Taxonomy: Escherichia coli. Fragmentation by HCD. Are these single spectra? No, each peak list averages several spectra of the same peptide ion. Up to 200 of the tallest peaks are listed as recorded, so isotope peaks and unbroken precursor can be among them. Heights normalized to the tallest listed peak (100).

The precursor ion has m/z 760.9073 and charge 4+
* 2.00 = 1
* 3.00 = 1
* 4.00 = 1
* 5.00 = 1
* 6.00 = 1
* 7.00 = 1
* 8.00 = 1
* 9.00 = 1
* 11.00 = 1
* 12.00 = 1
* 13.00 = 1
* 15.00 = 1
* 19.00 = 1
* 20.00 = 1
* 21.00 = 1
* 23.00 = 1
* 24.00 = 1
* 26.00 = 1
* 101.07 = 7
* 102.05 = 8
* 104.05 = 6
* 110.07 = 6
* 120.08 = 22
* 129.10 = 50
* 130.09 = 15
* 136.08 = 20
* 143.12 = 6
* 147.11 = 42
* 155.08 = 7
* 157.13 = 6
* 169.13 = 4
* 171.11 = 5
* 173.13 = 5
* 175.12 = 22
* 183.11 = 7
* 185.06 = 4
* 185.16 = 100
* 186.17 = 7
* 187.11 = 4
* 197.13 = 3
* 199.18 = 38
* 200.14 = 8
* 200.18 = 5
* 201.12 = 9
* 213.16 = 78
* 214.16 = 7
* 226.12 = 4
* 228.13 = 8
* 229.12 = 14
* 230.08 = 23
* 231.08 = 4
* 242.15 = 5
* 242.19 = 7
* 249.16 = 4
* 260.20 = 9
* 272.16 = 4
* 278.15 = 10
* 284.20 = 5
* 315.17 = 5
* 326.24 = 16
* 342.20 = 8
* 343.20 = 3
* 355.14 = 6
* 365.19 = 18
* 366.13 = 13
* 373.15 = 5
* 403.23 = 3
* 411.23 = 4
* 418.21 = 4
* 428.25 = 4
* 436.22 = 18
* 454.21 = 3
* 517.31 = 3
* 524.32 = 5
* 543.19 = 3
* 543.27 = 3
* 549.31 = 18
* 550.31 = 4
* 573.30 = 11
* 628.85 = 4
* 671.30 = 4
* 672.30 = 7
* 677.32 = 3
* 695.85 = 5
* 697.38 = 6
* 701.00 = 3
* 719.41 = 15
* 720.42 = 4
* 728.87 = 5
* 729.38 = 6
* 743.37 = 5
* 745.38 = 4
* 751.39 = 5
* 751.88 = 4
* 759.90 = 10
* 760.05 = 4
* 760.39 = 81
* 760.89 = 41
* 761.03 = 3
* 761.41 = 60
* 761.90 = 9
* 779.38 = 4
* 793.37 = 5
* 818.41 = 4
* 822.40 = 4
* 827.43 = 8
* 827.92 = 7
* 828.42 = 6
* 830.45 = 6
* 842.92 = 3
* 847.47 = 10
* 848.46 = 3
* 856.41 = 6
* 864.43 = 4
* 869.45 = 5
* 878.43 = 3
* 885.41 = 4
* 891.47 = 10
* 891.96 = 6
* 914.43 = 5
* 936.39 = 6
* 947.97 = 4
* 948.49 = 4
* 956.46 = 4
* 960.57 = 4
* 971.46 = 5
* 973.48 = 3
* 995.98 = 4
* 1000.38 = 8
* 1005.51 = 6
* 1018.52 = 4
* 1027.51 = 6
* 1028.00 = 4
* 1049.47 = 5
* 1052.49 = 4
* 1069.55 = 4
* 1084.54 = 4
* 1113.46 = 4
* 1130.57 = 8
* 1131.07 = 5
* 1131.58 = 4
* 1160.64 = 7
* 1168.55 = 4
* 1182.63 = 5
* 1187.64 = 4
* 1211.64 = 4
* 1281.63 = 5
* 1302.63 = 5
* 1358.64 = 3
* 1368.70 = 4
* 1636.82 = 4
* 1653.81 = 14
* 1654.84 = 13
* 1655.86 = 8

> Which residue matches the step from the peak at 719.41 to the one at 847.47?
A residue mass of 128.06, that of glutamine (Q), matches the observed gap of 128.06.

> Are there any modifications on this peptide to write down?
Modified: yes (a sodium ion in place of a proton on E18).

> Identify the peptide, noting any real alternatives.
VLLLDNLSDYIKPGMSVEAIQGIIASMK with a sodium ion in place of a proton (+21.982 Da) (unlocalised) [near certain, 99%]

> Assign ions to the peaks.
y1 +K 147.11
y2 +M 278.15
y3 +S 365.19
y4 +A 436.22
y5 +I 549.31
y7 +GI 719.41
y8 +Q 847.47
y9 +I 960.57
y11 +E[Cation:Na]A 1182.63
y13 +SV 1368.70
y16 +PGM 1653.81
y16²⁺ 827.43
y17²⁺ +K 891.47
y21²⁺ 1130.57
b2 +VL 213.16
b3 +L 326.24
b18²⁺ 1005.51
y1-H2O 129.10
y1-NH3 130.09
y4-H2O 418.21
y8-NH3 830.45
y16-NH3 1636.82
y16-H2O²⁺ 818.41
a2 185.16
internal GI-CO 143.12
internal PG 155.08
internal GI 171.11
internal LS-CO 173.13
internal LS-H2O 183.11
internal SV 187.11
internal NL-CO 200.14
internal LS 201.12
internal NL 228.13
internal LD 229.12
internal DN 230.08
internal IQ 242.15
internal IK 242.19
internal IAS 272.16
internal GII 284.20
internal NLS 315.17
internal LLD 342.20
internal SDY 366.13
internal PGMS 373.15
imm. Q 101.07
imm. M 104.05
imm. Y 136.08
a2 iso1 186.17
b2 iso1 214.16
internal DN iso1 231.08
y5 iso1 550.31
y7 iso1 720.42
y16²⁺ iso1 827.92
y16²⁺ iso2 828.42
y8 iso1 848.46
y17²⁺ iso1 891.96
y21²⁺ iso1 1131.07
y21²⁺ iso2 1131.58
y16 iso1 1654.84
y16 iso2 1655.86

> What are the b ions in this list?
b2, b3 and b18.

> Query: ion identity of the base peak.
Peak at m/z 185.16, assigned a2: the first 2 residues (VL), charge 1+, minus CO.